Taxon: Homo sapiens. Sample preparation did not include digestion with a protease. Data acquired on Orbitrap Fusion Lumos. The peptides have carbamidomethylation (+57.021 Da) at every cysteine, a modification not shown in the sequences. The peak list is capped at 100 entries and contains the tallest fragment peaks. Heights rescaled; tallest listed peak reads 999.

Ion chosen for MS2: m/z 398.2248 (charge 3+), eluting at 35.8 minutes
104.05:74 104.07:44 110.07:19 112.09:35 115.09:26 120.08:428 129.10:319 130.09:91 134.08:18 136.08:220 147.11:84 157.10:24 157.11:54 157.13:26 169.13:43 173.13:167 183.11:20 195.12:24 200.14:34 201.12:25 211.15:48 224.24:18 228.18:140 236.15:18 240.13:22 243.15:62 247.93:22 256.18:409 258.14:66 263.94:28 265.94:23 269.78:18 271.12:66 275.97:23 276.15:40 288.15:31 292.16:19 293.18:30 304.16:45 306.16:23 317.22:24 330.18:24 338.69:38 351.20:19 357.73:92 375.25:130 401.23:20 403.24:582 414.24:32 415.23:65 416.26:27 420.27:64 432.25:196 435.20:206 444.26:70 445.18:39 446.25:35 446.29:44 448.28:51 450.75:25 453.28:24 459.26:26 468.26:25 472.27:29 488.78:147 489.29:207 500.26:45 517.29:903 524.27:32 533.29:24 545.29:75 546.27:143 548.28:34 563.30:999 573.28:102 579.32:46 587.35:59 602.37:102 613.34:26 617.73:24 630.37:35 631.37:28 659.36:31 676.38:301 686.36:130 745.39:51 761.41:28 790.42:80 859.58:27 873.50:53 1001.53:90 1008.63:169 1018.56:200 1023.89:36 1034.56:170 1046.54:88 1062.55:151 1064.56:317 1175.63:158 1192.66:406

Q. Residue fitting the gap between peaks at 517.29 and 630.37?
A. Between the peaks lies a gap of 113.08, matching leucine or isoleucine (L/I), for which the residue mass is 113.08.

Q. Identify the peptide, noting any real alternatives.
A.
  RVFNIMREK [99%]

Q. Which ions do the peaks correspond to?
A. 104.05 = immonium M; 112.09 = immonium R-NH3; 120.08 = b2-NH3 2+; 129.10 = y1-H2O; 130.09 = y1-NH3; 147.11 = y1; 228.18 = a2; 256.18 = b2; 258.14 = y2-H2O; 276.15 = y2; 288.15 = int MR; 330.18 = y5-NH3 2+; 338.69 = y5 2+; 375.25 = a3; 401.23 = int IMR; 403.24 = b3; 414.24 = y3-H2O; 415.23 = y3-NH3; 432.25 = y3; 450.75 = b7-NH3 2+; 459.26 = b7 2+; 489.29 = a4; 500.26 = b4-NH3; 517.29 = b4; 545.29 = y4-H2O; 546.27 = y4-NH3; 563.30 = y4; 602.37 = a5; 613.34 = b5-NH3; 630.37 = b5; 659.36 = y5-NH3; 676.38 = y5; 761.41 = b6; 790.42 = y6; 1192.66 = parent

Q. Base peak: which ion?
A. The annotation at m/z 563.30 is y4, which stands for the last 4 residues (MREK), charge 1+.

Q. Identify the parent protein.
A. Eukaryotic translation initiation factor 2 subunit 2 (EIF2S2, P20042), residues 182 to 190.

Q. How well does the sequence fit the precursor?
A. The theoretical value, m/z 398.2255, yields a relative error of -1.7 ppm.